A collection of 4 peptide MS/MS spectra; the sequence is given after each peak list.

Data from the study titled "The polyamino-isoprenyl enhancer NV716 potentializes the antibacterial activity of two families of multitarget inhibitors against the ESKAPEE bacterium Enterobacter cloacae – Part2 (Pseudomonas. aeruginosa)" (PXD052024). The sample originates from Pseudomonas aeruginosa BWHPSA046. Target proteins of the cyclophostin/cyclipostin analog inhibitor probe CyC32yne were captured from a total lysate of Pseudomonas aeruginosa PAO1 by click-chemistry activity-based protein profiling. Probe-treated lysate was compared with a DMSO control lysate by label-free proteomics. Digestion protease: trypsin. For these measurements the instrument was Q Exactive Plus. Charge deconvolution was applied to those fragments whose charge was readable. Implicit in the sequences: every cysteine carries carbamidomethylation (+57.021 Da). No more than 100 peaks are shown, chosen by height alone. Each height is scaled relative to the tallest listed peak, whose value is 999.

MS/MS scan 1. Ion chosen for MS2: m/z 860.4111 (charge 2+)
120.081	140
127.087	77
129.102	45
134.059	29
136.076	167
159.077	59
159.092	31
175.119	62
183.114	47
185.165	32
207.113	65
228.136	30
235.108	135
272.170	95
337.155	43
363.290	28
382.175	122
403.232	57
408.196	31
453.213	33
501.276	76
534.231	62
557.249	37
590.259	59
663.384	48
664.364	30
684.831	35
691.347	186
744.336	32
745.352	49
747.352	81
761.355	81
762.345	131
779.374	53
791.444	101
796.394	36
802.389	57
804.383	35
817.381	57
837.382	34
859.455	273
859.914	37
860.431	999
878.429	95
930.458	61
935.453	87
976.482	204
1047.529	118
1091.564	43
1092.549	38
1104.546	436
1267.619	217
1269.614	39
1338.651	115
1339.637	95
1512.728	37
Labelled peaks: 175.119 = y1 +R | 272.170 = y2 +P | 691.347 = y6 | 976.482 = y9 +DAV | 1047.529 = y10 +A | 1104.546 = y11 +G | 1267.619 = y12 +Y | 1338.651 = y13 +A | 235.108 = b2 +YA | 382.175 = b3 +F | 453.213 = b4 +A | 744.336 = b7 +YGA | 207.113 = a2 | 120.081 = imm. F | 136.076 = imm. Y
Peptide candidates: {"YAFAYGADAVYAGQPR": "very strong, 99%"}
Mods: none
Calculated monoisotopic mass: 1718.8053 Da
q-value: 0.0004
Neutral mass: 1718.808 Da

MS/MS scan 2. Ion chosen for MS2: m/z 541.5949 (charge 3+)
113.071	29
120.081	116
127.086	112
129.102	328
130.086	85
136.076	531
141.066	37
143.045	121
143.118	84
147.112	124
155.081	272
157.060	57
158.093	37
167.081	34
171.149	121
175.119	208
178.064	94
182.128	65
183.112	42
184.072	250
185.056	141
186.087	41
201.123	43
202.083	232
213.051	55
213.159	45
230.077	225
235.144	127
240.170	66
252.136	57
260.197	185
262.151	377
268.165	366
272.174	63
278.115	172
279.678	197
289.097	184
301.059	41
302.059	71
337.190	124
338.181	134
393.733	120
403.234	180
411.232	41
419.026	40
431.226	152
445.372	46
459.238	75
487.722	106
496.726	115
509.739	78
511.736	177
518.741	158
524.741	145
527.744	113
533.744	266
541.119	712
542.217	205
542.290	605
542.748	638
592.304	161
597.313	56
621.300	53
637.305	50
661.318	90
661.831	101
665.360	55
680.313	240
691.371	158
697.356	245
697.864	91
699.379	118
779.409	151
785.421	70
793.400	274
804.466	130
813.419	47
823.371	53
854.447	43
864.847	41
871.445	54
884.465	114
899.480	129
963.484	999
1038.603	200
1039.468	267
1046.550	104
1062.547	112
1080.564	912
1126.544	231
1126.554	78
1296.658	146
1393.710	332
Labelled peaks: 147.112 = y1 +K | 779.409 = y6 | 963.484 = y8 +PS | 1126.544 = y9 +Y | 1296.658 = y11 +GI | 1393.710 = y12 +P | 697.356 = y12++ | 230.077 = b2 +ND | 129.102 = y1-H2O | 130.086 = y1-NH3 | 899.480 = y8-CH4SO | 1062.547 = y9-CH4SO | 665.360 = y12-CH4SO++ | 213.051 = b2-NH3 | 202.083 = a2 | 268.165 = int. PGI | 136.076 = imm. Y | 697.864 = y12++ isotope
Peptide candidates: {"NDPGIYPSEEVM(ox)KK": "strong, 90%"}
Mods: oxidation on M12
Calculated monoisotopic mass: 1621.7658 Da
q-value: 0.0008
Neutral mass: 1621.763 Da

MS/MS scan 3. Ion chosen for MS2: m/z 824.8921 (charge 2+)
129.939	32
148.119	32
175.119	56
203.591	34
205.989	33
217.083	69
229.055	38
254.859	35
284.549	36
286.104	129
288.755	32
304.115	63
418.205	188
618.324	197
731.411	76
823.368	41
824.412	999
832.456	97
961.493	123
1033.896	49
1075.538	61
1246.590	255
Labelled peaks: 175.119 = y1 +R | 418.205 = y4 +GAD | 618.324 = y6 +SI | 731.411 = y7 +I | 832.456 = y8 +T | 961.493 = y9 +E | 1075.538 = y10 +N | 1246.590 = y12 +GN | 217.083 = b2 +SE | 304.115 = b3 +S | 286.104 = b3-H2O
Peptide candidates: {"SESVGNNETISIGADR": "very strong, 99%"}
Mods: none
Calculated monoisotopic mass: 1647.7700 Da
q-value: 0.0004
Neutral mass: 1647.770 Da

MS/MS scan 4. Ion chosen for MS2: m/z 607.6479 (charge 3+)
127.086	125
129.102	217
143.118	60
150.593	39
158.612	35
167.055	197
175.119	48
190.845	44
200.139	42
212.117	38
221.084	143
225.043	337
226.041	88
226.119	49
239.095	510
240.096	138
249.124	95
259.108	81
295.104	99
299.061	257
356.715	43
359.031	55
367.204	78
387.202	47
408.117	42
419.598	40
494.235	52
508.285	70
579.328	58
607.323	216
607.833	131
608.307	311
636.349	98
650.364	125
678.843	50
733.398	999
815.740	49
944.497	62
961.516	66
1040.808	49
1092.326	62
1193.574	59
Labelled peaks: 175.119 = y1 +R | 733.398 = y6 | 367.204 = y6++ | 1193.574 = y10 | 944.497 = b8 | 508.285 = y9-H2O++
Peptide candidates: {"KPVM(ox)GVCRGSQM(ox)LGLR": "strong, 90%"}
Mods: oxidation on M4 and oxidation on M12
Calculated monoisotopic mass: 1819.9219 Da
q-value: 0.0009
Neutral mass: 1819.922 Da